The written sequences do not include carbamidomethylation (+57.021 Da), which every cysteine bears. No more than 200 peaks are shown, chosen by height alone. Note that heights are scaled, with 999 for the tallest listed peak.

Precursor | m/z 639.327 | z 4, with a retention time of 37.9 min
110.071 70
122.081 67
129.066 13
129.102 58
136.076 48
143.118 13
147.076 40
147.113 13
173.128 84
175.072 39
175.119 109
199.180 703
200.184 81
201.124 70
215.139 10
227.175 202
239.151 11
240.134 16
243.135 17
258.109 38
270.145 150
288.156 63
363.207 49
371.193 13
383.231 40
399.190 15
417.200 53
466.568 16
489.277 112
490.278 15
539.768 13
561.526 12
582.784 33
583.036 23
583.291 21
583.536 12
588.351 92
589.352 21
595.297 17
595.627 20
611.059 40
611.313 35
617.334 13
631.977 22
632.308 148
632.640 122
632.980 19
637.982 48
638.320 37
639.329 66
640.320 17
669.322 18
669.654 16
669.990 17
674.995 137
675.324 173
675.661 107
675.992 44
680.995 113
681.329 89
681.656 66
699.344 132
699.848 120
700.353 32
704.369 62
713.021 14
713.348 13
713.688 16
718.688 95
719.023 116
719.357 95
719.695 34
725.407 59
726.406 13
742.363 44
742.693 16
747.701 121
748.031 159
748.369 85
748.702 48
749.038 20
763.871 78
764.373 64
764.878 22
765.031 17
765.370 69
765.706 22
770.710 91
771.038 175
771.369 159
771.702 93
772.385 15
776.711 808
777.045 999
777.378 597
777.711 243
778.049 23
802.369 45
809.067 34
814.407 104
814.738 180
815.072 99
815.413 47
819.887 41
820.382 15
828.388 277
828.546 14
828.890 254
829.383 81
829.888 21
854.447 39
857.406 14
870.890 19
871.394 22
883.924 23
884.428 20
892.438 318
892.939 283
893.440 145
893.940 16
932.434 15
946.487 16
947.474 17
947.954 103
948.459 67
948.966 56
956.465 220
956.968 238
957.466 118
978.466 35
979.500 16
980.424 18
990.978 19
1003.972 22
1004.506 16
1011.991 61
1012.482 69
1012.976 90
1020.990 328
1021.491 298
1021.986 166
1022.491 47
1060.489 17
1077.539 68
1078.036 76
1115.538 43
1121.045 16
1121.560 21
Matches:
1. IISSIEQKEESRGNEEHVNSIR (near certain, 99%)
Chemical formula: C105H176N34O40 | Monoisotopic mass: 2553.2783 Da | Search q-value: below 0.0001 | Neutral mass: 2553.279 Da
Assignments:
175.119 y1 +R
489.277 y4 +NSI
588.351 y5 +V
725.407 y6 +H
363.207 y6 2+
854.447 y7 +E
699.344 y12 2+
466.568 y12 3+
763.871 y13 2+ +E
828.388 y14 2+ +E
892.438 y15 2+ +K
595.297 y15 3+
956.465 y16 2+ +Q
1020.990 y17 2+ +E
680.995 y17 3+
1077.539 y18 2+ +I
718.688 y18 3+
1121.045 y19 2+ +S
747.701 y19 3+
776.711 y20 3+ +S
582.784 y20 4+
814.407 y21 3+ +I
611.059 y21 4+
227.175 b2 +II
819.887 y14-NH3 2+
883.924 y15-NH3 2+
947.474 y16-H2O 2+
947.954 y16-NH3 2+
1011.991 y17-H2O 2+
383.231 b4-H2O
199.180 a2
639.329 p 4+
147.076 int(SS-CO)
173.128 int(IS-CO)
175.072 int(SS)
201.124 int(IS)
215.139 int(IE-CO)
243.135 int(IE)
258.109 int(EQ)
270.145 int(ISS-H2O)
288.156 int(ISS)
371.193 int(IEQ)
417.200 int(SSIE)
110.071 imm. H
200.184 a2 isotope
490.278 y4 isotope
583.036 y20 4+ isotope
583.291 y20 4+ 2nd isotope
589.352 y5 isotope
595.627 y15 3+ isotope
611.313 y21 4+ isotope
681.329 y17 3+ isotope
699.848 y12 2+ isotope
700.353 y12 2+ 2nd isotope
719.023 y18 3+ isotope
719.357 y18 3+ 2nd isotope
719.695 y18 3+ 3rd isotope
726.406 y6 isotope
748.031 y19 3+ isotope
748.369 y19 3+ 2nd isotope
748.702 y19 3+ 3rd isotope
764.373 y13 2+ isotope
764.878 y13 2+ 2nd isotope
777.045 y20 3+ isotope
777.378 y20 3+ 2nd isotope
777.711 y20 3+ 3rd isotope
814.738 y21 3+ isotope
815.072 y21 3+ 2nd isotope
815.413 y21 3+ 3rd isotope
820.382 y14-NH3 2+ isotope
828.890 y14 2+ isotope
884.428 y15-NH3 2+ isotope
892.939 y15 2+ isotope
893.440 y15 2+ 2nd isotope
893.940 y15 2+ 3rd isotope
948.459 y16-NH3 2+ isotope
948.966 y16-NH3 2+ 2nd isotope
956.968 y16 2+ isotope
957.466 y16 2+ 2nd isotope
1021.491 y17 2+ isotope
1021.986 y17 2+ 2nd isotope
1022.491 y17 2+ 3rd isotope
1078.036 y18 2+ isotope

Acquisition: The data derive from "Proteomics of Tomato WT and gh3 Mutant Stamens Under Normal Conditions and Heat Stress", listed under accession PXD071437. Organism of origin: Solanum lycopersicum. Proteomes of tomato Micro-Tom wild type and gh3 mutant stamens are compared. Stamens from 10 mm buds were sampled under normal conditions and after 5 days of heat stress. The design tests genotype and heat effects. Protein digestion was performed with trypsin. Mass spectrometer: Q Exactive.